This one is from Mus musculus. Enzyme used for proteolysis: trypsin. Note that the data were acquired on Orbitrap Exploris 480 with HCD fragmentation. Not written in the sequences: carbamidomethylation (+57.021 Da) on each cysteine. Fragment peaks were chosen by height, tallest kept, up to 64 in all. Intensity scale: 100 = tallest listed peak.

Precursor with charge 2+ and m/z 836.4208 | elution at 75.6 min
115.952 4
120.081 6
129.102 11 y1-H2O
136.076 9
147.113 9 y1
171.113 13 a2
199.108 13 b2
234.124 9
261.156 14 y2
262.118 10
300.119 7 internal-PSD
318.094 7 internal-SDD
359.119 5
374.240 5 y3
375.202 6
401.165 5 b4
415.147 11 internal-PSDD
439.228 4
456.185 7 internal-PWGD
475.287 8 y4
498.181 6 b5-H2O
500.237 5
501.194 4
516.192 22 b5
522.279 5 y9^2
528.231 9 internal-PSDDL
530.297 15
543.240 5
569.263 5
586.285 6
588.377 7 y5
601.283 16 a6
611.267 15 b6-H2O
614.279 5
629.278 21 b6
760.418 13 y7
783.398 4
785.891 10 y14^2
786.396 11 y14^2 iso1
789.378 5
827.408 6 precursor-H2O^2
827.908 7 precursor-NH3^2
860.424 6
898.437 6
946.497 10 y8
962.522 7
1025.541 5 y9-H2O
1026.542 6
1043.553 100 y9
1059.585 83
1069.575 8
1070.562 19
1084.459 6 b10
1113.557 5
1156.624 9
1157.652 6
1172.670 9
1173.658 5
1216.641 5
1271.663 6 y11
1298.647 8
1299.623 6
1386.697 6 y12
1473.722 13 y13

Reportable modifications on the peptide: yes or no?
The answer is no.

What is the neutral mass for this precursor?
The neutral mass is 1670.827 Da, from (m/z − 1.00728) × 2.

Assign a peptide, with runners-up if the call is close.
TPSDDLPWGDLTLNK, 99%

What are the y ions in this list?
y1, y2, y3, y4, y5, y7, y8, y9, y11, y12, y13 and y14.